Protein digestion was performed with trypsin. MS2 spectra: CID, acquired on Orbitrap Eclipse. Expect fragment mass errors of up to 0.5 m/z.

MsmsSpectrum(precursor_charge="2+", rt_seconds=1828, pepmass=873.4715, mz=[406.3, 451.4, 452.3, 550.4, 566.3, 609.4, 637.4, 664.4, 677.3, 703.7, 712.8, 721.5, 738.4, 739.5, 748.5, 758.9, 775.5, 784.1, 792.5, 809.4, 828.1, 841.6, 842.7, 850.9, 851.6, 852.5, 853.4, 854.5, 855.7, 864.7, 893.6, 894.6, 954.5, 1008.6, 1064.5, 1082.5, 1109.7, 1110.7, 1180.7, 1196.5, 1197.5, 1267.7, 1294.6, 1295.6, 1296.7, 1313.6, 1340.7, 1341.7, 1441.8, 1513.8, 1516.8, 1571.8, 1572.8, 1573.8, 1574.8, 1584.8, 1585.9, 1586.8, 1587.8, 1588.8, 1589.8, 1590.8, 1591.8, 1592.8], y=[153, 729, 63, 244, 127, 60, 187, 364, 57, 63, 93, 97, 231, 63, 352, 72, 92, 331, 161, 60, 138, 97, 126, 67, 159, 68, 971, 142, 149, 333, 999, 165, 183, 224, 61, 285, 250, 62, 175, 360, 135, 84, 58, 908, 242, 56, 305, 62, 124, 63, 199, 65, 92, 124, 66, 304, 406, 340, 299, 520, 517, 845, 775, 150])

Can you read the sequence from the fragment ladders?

The precursor at m/z 873.4715 with charge 2+ has a neutral mass of 1744.928 Da.

y series | from C-terminus | start H2O + H+ (19.018):
y1 451.4: +432.4 = K(+304.21)
y2 550.4: +99.0 = V
y3 664.4: +114.0 = N
y4 792.5: +128.1 = Q
y5 893.6: +101.1 = T
y6 1008.6: +115.0 = D
y7 1109.7: +101.1 = T
y8 1180.7: +71.0 = A
y9 1340.7: +160.0 = C(+57.02)
Final y -> MH+: 405.2 = T with the terminal +304.21

Reading the b ions from the N-terminus, with a proton (1.007) as the start:
b1 406.3: +405.3 = T with the terminal +304.21
b2 566.3: +160.0 = C(+57.02)
b3 637.4: +71.1 = A
b4 738.4: +101.0 = T
b5 853.4: +115.0 = D
b6 954.5: +101.1 = T
b7 1082.5: +128.0 = Q
b8 1196.5: +114.0 = N
b9 1295.6: +99.1 = V
From the last b ion up to MH+ less water: 432.3 = K(+304.21)

The spectrum is assigned to [TMTpro]-TC[Carbamidomethyl]ATDTQNVK[TMTpro], calculated mass 1744.927 Da.

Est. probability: 0.99
Fragment annotation: 406.3 b1, 451.4 y1, 452.3 y1 isotope, 550.4 y2, 566.3 b2, 609.4 a3, 637.4 b3, 664.4 y3, 738.4 b4, 739.5 b4 isotope, 775.5 y4-NH3, 792.5 y4, 853.4 b5, 854.5 b5 isotope, 864.7 parent-H2O(2+), 893.6 y5, 894.6 y5 isotope, 954.5 b6, 1008.6 y6, 1064.5 b7-H2O, 1082.5 b7, 1109.7 y7, 1110.7 y7 isotope, 1180.7 y8, 1196.5 b8, 1197.5 b8 isotope, 1267.7 a9, 1295.6 b9, 1296.7 b9 isotope, 1340.7 y9, 1341.7 y9 isotope